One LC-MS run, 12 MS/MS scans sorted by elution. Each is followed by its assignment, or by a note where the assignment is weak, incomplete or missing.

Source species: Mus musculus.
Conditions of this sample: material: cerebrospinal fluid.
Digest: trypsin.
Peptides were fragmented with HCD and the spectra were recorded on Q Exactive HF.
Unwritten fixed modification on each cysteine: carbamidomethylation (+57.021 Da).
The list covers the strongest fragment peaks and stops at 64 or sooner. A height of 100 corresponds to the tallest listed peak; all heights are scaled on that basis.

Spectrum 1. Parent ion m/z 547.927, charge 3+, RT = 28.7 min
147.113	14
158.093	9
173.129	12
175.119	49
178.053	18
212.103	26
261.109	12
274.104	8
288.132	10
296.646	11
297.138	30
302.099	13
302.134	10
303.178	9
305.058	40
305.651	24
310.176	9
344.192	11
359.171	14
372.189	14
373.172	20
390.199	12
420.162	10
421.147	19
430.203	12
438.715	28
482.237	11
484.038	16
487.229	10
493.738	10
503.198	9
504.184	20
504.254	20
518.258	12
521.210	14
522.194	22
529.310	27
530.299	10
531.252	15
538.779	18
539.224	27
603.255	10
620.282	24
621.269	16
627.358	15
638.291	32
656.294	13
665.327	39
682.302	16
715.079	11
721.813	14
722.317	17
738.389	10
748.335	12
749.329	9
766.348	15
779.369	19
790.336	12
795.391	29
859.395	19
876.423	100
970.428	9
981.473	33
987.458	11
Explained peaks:
147.11,y1 +K
390.20,y3 +QD
518.26,y4 +Q
665.33,y5 +F
779.37,y6 +N
876.42,y7 +P
438.72,y7++
539.22,b5
638.29,b6 +V
766.35,b7 +Q
748.34,b13++
372.19,y3-H2O
373.17,y3-NH3
859.40,y7-NH3
430.20,y7-NH3++
987.46,y8-NH3
493.74,y8-H2O++
420.16,b4-H2O
421.15,b4-NH3
521.21,b5-H2O
522.19,b5-NH3
261.11,b5-H2O++
620.28,b6-H2O
621.27,b6-NH3
749.33,b7-NH3
682.30,b12-NH3++
158.09,a2
212.10,PN internal
359.17,PNF internal
487.23,QPNF internal
Rank 1: QGHDTVQPNFQQDK
Chance of being right: 99%
Monoisotopic mass: 1640.7543 Da
Order not fixed by the main ion series: Q1-T5, Q12-D13

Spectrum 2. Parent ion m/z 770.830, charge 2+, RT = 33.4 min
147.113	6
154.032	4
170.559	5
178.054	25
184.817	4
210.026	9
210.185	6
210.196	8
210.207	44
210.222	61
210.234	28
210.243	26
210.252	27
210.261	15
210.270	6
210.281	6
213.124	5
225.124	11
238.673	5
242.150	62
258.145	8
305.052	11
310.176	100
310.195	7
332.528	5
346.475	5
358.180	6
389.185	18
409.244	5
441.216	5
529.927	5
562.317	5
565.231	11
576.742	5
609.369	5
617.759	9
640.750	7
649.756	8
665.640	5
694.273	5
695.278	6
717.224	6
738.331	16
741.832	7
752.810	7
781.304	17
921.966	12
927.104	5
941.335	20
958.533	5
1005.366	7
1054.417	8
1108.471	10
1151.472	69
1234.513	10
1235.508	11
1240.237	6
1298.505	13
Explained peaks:
147.11,y1 +K
565.23,y4 +CEE
694.27,y5 +E
781.30,y6 +S
941.34,y7 +C
1054.42,y8 +I
1151.47,y9 +P
1298.51,y10 +M(ox)
649.76,y10++
242.15,b2 +LQ
389.19,b3 +M(ox)
258.15,y2-H2O
1234.51,y10-CH4SO
617.76,y10-CH4SO++
640.75,y10-H2O++
225.12,b2-NH3
738.33,precursor-CH4SO++
358.18,M(ox)PI internal
695.28,y5 iso1
1235.51,y10-CH4SO iso1
Rank 1: LQM(ox)PICSECEEK as its M+1 isotope
Chance of being right: 99%
Monoisotopic mass: 1538.6415 Da
Order not fixed by the main ion series: L1-Q2, C9-E11

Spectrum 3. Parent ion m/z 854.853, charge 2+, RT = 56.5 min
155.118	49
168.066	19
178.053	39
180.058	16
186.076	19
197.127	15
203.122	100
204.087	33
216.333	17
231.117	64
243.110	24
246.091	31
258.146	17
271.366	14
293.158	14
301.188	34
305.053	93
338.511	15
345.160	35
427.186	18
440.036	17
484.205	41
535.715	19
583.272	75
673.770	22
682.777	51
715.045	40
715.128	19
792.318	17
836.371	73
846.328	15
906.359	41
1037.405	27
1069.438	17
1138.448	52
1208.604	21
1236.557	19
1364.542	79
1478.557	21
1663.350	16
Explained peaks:
792.32,y7
906.36,y8 +N
1037.41,y9 +M
1138.45,y10 +T
1364.54,y12 +PE
682.78,y12++
231.12,b2 +VM
345.16,b3 +N
673.77,y12-H2O++
203.12,a2
Rank 1: VMNPETMNTSGHDFE
Chance of being right: 90%
Monoisotopic mass: 1707.6869 Da
Order not fixed by the main ion series: V1-M2, P4-E5, T9-E15

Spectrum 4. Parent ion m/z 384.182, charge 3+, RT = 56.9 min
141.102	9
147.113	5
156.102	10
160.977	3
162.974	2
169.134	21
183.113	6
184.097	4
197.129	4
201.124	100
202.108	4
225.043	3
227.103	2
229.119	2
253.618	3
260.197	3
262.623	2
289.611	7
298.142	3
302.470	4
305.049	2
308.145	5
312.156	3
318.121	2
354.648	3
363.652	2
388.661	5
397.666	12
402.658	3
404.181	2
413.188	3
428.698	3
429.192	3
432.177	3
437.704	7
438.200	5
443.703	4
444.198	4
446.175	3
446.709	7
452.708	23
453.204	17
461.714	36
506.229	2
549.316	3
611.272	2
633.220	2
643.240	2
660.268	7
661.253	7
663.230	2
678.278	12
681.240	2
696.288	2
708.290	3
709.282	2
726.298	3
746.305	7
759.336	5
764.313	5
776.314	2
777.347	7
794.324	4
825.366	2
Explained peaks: -
Rank 1: no peptide assigned

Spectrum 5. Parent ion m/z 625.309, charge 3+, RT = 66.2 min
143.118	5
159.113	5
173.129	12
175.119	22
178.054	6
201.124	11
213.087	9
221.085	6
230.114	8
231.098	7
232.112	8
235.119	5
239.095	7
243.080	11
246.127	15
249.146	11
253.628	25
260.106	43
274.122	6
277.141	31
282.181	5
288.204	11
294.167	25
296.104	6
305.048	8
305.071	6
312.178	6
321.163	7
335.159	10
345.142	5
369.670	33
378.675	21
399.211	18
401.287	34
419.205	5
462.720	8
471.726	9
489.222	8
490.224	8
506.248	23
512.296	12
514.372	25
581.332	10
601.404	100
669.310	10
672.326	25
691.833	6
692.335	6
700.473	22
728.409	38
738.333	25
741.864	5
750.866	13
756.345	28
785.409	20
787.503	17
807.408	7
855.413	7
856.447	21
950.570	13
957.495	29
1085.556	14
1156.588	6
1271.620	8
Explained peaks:
175.12,y1 +R
312.18,y2 +H
399.21,y3 +S
512.30,y4 +I
672.33,y5 +C
785.41,y6 +L
856.45,y7 +A
957.50,y8 +T
1085.56,y9 +Q
1156.59,y10 +A
1271.62,y11 +D
750.87,y13++ +TQ
807.41,y14++ +I
260.11,b2 +VC
294.17,y2-H2O
691.83,y12-NH3++
741.86,y13-H2O++
232.11,a2
345.14,TQD internal
692.34,y12-NH3++ iso1
Rank 1: VCITQDAQTALCISHR as its M+1 isotope
Chance of being right: 99%
Monoisotopic mass: 1871.8982 Da
Order not fixed by the main ion series: V1-C2, T4-Q5

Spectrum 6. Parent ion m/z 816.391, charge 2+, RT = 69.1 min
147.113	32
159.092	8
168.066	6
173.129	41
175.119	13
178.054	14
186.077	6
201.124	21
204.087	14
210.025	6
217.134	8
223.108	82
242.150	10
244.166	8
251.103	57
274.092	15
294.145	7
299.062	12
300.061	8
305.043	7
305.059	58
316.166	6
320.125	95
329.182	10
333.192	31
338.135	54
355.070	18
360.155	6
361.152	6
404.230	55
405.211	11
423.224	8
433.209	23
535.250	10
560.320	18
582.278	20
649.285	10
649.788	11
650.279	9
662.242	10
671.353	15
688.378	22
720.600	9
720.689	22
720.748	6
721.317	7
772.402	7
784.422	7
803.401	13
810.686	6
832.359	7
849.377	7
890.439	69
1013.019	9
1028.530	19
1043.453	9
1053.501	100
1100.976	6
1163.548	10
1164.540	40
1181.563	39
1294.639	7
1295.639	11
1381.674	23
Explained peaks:
147.11,y1 +K
333.19,y2 +W
404.23,y3 +A
560.32,y5 +GV
688.38,y6 +Q
803.40,y7 +D
890.44,y8 +S
1053.50,y9 +Y
1181.56,y10 +Q
1294.64,y11 +I
1381.67,y12 +S
251.10,b2 +SY
338.14,b3 +S
316.17,y2-NH3
671.35,y6-NH3
1163.55,y10-H2O
1164.54,y10-NH3
582.28,y10-H2O++
320.13,b3-H2O
433.21,b4-H2O
223.11,a2
173.13,SI-CO internal
201.12,SI internal
242.15,IQ internal
329.18,SIQ internal
405.21,IQY internal
159.09,immonium W
Rank 1: SYSIQYSDQGVAWK
Chance of being right: 99%
Monoisotopic mass: 1630.7627 Da
Order not fixed by the main ion series: S1-Y2, G10-V11

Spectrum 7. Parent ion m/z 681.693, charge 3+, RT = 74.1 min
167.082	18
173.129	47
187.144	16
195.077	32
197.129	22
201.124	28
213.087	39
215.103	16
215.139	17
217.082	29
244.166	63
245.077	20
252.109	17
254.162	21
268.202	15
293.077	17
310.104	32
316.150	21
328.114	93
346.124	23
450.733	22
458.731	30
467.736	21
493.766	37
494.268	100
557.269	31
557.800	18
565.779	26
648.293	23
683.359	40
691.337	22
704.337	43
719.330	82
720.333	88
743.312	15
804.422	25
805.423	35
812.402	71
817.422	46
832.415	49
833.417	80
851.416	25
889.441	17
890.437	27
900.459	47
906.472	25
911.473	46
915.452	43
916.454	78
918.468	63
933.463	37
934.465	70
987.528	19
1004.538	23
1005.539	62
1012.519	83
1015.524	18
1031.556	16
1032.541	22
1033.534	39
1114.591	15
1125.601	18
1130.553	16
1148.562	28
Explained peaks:
683.36,y6
812.40,y7 +E
911.47,y8 +V
1012.52,y9 +T
1125.60,y10 +I
254.16,b2 +RP
557.27,b5 +STD
704.34,b6 +F
817.42,b7 +L
918.47,b8 +T
1031.56,b9 +I
900.46,b8-H2O
450.73,b8-H2O++
1114.59,b10-H2O
557.80,b10-H2O++
Rank 1: RPSTDFLTITVENSHGLR
Chance of being right: 99%
Monoisotopic mass: 2042.0545 Da
Order not fixed by the main ion series: R1-P2, S3-D5, N13-R18

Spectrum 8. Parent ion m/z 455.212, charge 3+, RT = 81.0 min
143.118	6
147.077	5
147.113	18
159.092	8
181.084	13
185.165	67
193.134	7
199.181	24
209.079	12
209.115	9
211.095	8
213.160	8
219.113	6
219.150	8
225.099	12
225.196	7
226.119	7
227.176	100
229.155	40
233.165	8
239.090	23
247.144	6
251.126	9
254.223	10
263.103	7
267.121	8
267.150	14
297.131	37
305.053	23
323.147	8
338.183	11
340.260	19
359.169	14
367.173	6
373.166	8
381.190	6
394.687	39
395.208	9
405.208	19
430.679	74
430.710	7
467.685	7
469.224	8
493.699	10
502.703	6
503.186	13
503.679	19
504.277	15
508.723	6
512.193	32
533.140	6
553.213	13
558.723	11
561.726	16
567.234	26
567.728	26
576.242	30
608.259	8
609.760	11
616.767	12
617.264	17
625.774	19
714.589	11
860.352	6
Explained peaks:
147.11,y1 +K
405.21,y4 +GSN
504.28,y5 +V
502.70,y9++
576.24,y10++ +F
625.77,y11++ +V
213.16,b2 +LV
860.35,b7
493.70,y9-H2O++
567.23,y10-H2O++
567.73,y10-NH3++
616.77,y11-H2O++
617.26,y11-NH3++
185.17,a2
Rank 1: LVFFAEDVGSNK + a calcium ion in place of two protons (+37.947 Da) (site open)
Chance of being right: 90%

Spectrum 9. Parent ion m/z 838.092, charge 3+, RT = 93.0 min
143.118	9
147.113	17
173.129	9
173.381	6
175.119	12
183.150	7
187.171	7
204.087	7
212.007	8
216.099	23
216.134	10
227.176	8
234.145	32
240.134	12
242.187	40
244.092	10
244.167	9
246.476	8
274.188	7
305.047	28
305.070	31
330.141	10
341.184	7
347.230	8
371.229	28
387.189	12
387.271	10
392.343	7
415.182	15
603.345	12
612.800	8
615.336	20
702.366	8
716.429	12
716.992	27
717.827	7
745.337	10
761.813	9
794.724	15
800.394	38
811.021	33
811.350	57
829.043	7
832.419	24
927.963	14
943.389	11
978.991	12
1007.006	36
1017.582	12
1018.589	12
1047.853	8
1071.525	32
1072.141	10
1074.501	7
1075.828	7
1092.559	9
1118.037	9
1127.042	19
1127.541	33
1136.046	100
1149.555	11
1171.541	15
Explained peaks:
147.11,y1 +K
234.15,y2 +S
347.23,y3 +L
603.35,y6 +ANA
716.43,y7 +I
1149.56,y11
927.96,y18++
1007.01,y20++ +GT
1071.53,y21++ +E
1136.05,y22++ +E
800.39,y23+++ +K
242.19,b2 +IK
371.23,b3 +E
1092.56,b10
216.13,y2-H2O
1127.04,y22-H2O++
1127.54,y22-NH3++
832.42,precursor-NH3+++
216.10,GTG internal
387.19,KEE internal
Rank 1: IKEEGTGIELTGIGSCEIANALSK + a sodium ion in place of a proton (+21.982 Da) (site open)
Chance of being right: 40%
Not ruled out: another sequence or form, 60%

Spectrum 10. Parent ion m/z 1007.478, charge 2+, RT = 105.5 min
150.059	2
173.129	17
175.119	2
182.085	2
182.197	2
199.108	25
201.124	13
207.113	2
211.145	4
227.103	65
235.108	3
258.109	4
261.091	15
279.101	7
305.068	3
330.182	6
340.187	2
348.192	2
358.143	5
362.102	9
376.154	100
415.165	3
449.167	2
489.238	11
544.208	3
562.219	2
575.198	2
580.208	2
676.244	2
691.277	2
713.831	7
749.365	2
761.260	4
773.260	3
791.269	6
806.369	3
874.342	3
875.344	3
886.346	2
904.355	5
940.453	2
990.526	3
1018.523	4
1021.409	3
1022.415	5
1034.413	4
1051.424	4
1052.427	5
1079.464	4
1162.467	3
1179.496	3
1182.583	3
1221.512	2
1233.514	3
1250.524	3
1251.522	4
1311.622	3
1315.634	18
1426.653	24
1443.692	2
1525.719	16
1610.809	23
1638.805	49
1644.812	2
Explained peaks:
150.06,y1 +M
279.10,y2 +E
376.15,y3 +P
489.24,y4 +L
235.11,b2 +FS
348.19,b3 +I
940.45,b8
1182.58,b10 +LE
1311.62,b11 +E
1426.65,b12 +D
713.83,b12++
1525.72,b13 +V
1638.81,b14 +L
261.09,y2-H2O
358.14,y3-H2O
330.18,b3-H2O
207.11,a2
1610.81,a14
173.13,SI-CO internal
199.11,PE-CO internal
201.12,SI internal
211.15,LP internal
227.10,PE internal
340.19,LPE internal
Rank 1: FSIASDYRLEEDVLPEM
Chance of being right: 99%
Monoisotopic mass: 2012.9401 Da
Order not fixed by the main ion series: F1-S2, A4-R8, L9-E10

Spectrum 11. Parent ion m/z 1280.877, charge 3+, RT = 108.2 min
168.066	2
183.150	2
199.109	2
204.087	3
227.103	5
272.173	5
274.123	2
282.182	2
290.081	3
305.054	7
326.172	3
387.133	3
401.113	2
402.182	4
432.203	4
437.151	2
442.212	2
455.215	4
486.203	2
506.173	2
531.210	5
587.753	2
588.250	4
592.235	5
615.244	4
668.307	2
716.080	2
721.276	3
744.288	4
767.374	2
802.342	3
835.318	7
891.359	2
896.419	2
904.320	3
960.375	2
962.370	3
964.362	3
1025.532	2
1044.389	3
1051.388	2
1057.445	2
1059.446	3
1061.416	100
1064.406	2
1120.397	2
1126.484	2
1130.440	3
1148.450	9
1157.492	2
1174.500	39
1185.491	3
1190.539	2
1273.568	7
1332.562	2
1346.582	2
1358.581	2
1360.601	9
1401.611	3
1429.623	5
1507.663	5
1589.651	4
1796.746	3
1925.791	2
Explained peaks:
272.17,y2 +PR
432.20,y3 +C
592.24,y4 +C
721.28,y5 +E
835.32,y6 +N
964.36,y7 +E
1061.42,y8 +P
531.21,y8++
1174.50,y9 +L
587.75,y9++
1273.57,y10 +V
1360.60,y11 +S
1507.66,y12 +F
1796.75,y14 +CE
1925.79,y15 +E
1346.58,y22++
274.12,b2 +CL
402.18,b3 +Q
588.25,b5 +GE
802.34,b7 +VD
962.37,b8 +C
1148.45,b9 +W
1358.58,b11 +PL
1429.62,b12 +A
1589.65,b13 +C
1044.39,y8-NH3
1130.44,b9-H2O
199.11,PE-CO internal
227.10,PE internal
282.18,PLA internal
290.08,EC internal
326.17,PEV internal
387.13,CPE internal
437.15,CEF internal
442.21,PLAC internal
455.22,PEVE internal
486.20,CPEV internal
615.24,PEVEC internal
668.31,PLACPE internal
744.29,PEVECE internal
Rank 1: CLQGEVDCWPLACPEVECEFSVLPENECCPR as its M+1 isotope
Chance of being right: 99%
Monoisotopic mass: 3838.5864 Da
Order not fixed by the main ion series: C1-L2, G4-E5, V6-D7, P10-L11, P14-V16, C18-E19, P30-R31

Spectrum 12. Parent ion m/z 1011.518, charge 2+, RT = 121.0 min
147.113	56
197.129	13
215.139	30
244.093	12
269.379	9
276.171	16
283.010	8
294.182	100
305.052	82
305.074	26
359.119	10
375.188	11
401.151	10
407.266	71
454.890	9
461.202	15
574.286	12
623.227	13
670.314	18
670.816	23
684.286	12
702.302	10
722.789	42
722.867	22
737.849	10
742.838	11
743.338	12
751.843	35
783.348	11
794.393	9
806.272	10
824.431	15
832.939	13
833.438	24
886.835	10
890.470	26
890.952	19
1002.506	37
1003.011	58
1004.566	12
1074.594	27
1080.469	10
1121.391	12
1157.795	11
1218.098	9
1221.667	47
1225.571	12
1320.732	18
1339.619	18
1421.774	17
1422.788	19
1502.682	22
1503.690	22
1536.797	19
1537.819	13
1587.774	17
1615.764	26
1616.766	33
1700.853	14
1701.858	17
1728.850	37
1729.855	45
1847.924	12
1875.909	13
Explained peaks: -
Rank 1: no confident match